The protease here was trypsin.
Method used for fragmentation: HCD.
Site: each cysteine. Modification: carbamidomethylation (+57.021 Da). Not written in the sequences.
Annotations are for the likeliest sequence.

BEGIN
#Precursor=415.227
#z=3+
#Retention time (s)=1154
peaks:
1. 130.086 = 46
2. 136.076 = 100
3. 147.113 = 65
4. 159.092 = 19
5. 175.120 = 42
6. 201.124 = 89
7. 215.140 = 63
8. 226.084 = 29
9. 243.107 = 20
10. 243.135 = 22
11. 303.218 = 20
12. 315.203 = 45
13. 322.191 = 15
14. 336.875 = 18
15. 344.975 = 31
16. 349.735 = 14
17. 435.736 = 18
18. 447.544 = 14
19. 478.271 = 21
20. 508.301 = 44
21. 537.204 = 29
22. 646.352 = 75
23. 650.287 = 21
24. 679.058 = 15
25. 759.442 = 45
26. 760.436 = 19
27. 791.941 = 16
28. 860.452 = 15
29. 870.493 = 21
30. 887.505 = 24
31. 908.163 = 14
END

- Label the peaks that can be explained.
  175.120: y1
303.218: y2
646.352: y5
759.442: y6
887.505: y7
243.135: b2
435.736: y7-17^2+
215.140: a2

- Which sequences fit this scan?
  LENQIDDLKR
Chance of being right: 0.99

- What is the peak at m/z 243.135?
  Ion b2 is the peak at m/z 243.135: the first 2 residues (LE), charge 1+.

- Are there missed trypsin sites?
  Yes, 1; the enzyme did not cut after K9.